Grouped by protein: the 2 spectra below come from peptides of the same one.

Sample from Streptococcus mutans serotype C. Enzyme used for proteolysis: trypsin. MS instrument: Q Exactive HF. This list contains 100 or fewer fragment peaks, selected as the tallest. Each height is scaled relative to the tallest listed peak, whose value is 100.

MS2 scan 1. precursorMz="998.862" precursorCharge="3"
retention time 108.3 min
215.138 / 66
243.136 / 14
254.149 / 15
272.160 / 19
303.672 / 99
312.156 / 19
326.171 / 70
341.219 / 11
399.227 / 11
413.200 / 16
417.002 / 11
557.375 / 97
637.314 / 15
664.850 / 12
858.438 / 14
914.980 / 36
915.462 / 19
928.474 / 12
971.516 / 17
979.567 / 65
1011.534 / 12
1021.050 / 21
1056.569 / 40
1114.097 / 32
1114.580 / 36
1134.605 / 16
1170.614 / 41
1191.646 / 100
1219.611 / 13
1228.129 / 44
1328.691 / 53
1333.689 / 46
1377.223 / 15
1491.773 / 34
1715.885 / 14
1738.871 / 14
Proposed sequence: EISPLDLDAVIISHYHPDHVADLGVLR - 99%
Annotated peaks: 557.375 = y5+, 979.567 = y9+, 1191.646 = y11+, 1328.691 = y12+, 664.850 = y12++, 1491.773 = y13+, 1715.885 = y15+, 858.438 = y15++, 914.980 = y16++, 971.516 = y17++, 1021.050 = y18++, 1056.569 = y19++, 1114.097 = y20++, 1170.614 = y21++, 1228.129 = y22++, 243.136 = b2+, 1219.611 = b22++, 312.156 = b3-H2O+, 637.314 = b6-H2O+, 215.138 = a2+, 326.171 = internal PLD, 413.200 = internal SPLD

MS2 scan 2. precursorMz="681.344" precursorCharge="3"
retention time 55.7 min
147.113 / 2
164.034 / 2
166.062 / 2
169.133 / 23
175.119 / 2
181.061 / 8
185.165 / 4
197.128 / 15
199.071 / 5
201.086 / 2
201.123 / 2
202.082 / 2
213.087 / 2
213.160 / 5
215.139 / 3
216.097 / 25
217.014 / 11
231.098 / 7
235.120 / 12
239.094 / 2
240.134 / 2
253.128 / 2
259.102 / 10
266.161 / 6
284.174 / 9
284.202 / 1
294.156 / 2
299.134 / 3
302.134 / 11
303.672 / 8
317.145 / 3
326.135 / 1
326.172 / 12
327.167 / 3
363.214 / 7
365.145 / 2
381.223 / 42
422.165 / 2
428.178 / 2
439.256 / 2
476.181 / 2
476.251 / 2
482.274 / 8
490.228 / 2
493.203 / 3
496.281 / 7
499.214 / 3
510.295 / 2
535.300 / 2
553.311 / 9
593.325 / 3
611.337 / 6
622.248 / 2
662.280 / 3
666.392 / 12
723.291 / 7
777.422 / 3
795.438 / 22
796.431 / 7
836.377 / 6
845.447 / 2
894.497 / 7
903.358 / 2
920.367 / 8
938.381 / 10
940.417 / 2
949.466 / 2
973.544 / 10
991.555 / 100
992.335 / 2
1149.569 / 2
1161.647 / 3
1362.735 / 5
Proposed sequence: SQTEAYSNGIPVELATPHK - 99%
Annotated peaks: 147.113 = y1+, 284.174 = y2+, 381.223 = y3+, 482.274 = y4+, 553.311 = y5+, 666.392 = y6+, 795.438 = y7+, 894.497 = y8+, 991.555 = y9+, 496.281 = y9++, 1161.647 = y11+, 1362.735 = y13+, 216.097 = b2+, 317.145 = b3+, 938.381 = b9+, 266.161 = y2-H2O+, 363.214 = y3-H2O+, 535.300 = y5-H2O+, 777.422 = y7-H2O+, 973.544 = y9-H2O+, 199.071 = b2-NH3+, 299.134 = b3-H2O+, 428.178 = b4-H2O+, 499.214 = b5-H2O+, 662.280 = b6-H2O+, 920.367 = b9-H2O+, 169.133 = internal PV-CO, 197.128 = internal PV, 201.086 = internal EA, 202.082 = internal SN, 213.087 = internal TE-H2O, 231.098 = internal TE, 235.120 = internal PH, 259.102 = internal SNG, 302.134 = internal TEA, 326.172 = internal PVE, 365.145 = internal YSN, 422.165 = internal YSNG, 439.256 = internal IPVE, 611.337 = internal PVELAT

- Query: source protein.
  MBL fold metallo-hydrolase (IGS65_006335, A0AAX1K0V8).

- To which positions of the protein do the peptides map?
  EISPLDLDAVIISHYHPDHVADLGVLR (47-73), SQTEAYSNGIPVELATPHK (233-251).

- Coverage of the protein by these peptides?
  46 of its 258 residues (18%).